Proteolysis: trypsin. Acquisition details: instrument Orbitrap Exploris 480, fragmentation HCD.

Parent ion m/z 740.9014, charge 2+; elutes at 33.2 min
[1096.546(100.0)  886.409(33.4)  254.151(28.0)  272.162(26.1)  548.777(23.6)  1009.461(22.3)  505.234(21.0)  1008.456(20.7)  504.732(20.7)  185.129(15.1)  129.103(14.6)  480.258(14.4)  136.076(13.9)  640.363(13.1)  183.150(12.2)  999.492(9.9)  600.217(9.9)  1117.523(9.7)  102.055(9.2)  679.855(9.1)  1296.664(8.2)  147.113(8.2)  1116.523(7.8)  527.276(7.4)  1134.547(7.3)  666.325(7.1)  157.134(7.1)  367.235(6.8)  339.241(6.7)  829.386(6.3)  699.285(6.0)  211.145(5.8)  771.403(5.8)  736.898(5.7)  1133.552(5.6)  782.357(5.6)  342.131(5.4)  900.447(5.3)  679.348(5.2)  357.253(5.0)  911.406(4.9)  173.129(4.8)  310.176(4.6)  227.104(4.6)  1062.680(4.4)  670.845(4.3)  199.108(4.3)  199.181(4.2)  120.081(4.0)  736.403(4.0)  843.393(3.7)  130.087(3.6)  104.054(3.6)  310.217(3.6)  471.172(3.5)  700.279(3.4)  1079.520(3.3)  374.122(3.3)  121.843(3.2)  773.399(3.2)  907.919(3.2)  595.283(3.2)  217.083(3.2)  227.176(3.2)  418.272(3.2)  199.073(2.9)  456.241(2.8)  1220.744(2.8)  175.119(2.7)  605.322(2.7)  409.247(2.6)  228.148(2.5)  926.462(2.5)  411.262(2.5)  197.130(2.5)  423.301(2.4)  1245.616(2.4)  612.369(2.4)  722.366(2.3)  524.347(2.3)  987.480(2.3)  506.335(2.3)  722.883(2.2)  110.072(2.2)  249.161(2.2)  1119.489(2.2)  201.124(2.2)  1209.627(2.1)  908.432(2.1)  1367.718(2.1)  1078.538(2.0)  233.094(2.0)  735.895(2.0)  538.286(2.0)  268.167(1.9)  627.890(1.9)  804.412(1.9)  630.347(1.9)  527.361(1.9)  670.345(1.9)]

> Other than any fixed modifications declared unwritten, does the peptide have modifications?
No, there is none to report.

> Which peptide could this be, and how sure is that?
IASLPIGYADGFTR (confidence 0.99)

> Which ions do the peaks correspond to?
y10 1096.546
y8 886.409
b3-H2O 254.151
b3 272.162
y10^2 548.777
b2 185.129
y4 480.258
immonium Y 136.076
int(LP-CO) 183.150
y9 999.492
y12 1296.664
y6 666.325
a2 157.134
b4-H2O 367.235
y7 829.386
int(LP) 211.145
int(SL-CO) 173.129
immonium F 120.081
y10-NH3 1079.520
y5 595.283
y1 175.119
y11^2 605.322
int(SLPI) 411.262
int(SL) 201.124
y11 1209.627
y10-H2O 1078.538
int(PIG) 268.167
Further peaks fit a co-eluting peptide: RAPMAIMESEKIIYSEVPEDEEVYK [z=4] - y1 147.113, b2 228.148, y2 310.176, y3 409.247, b4 456.241, b5 527.276, y4 538.286, b6 640.363, b7 771.403, y6 782.357, b8 900.447, y7 911.406, b9 987.480, y8 1008.456, b10 1116.523